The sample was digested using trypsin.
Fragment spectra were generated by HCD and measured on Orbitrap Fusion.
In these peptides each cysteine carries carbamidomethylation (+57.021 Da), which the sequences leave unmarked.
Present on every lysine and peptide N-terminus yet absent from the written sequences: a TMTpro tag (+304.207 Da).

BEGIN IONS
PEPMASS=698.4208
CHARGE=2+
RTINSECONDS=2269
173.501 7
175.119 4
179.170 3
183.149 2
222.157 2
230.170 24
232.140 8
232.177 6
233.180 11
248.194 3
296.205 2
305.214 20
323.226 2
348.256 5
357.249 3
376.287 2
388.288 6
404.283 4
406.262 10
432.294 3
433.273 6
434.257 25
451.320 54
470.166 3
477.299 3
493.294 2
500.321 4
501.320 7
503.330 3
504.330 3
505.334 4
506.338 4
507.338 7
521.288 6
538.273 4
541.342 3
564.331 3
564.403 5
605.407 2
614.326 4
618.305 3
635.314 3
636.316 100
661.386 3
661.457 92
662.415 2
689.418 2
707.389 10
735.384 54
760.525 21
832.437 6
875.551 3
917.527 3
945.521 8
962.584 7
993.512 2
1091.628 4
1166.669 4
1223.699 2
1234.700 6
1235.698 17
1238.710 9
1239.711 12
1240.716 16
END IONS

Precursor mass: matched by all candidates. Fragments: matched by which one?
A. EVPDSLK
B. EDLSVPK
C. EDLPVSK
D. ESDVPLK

D - ESDVPLK. Matching b and y ions: 6 for A, 4 for B, 4 for C and 12 for D.

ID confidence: 0.99
Explained peaks: [(451.320, "y1"), (564.403, "y2"), (661.457, "y3"), (760.525, "y4"), (875.551, "y5"), (962.584, "y6"), (434.257, "b1"), (521.288, "b2"), (636.316, "b3"), (735.384, "b4"), (832.437, "b5"), (945.521, "b6"), (618.305, "b3-H2O"), (406.262, "a1"), (493.294, "a2"), (707.389, "a4"), (917.527, "a6"), (689.418, "parent-H2O^2"), (305.214, "intact tag")]